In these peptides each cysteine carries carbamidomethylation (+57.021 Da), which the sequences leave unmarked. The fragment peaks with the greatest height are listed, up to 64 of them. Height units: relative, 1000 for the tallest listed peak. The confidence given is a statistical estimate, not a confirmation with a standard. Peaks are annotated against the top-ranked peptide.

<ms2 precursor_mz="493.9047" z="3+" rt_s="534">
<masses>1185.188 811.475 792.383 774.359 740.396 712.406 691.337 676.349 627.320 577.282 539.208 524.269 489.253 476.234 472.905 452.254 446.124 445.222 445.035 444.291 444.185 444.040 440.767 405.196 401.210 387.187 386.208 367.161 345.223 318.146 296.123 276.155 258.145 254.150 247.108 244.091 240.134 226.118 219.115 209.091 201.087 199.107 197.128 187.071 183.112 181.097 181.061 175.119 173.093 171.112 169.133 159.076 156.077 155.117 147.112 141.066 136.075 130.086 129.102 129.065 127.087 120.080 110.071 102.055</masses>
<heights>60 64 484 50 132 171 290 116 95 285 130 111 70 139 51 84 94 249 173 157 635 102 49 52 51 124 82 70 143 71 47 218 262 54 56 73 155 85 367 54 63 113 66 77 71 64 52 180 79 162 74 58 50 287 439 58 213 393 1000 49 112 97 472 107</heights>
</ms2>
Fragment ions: y1+ +K 147.112 | y2+ +E 276.155 | y3+ +E 405.196 | y4+ +A 476.234 | y5+ +T 577.282 | y6+ +V 676.349 | y10++ 524.269 | b2+ +M[Oxidation]V 247.108 | b3+ +A 318.146 | y1-H2O+ 129.102 | y1-NH3+ 130.086 | y2-H2O+ 258.145 | y3-H2O+ 387.187 | b2-CH4SO+ 183.112 | b3-CH4SO+ 254.150 | a2+ 219.115 | internal DAG 244.091 | E immonium 102.055
Peptide: M[Oxidation]VADAGDKVTAEEK [secure]
Elemental formula: C60H102N16O25S
Theoretical neutral mass: 1478.6923 Da
Intensity explained: 39%
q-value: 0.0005
Precursor neutral mass: 1478.692 Da
Residues whose order the peaks leave open: M1-V2, A5-K8

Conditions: The digestion used trypsin. Instrument: Q Exactive, HCD.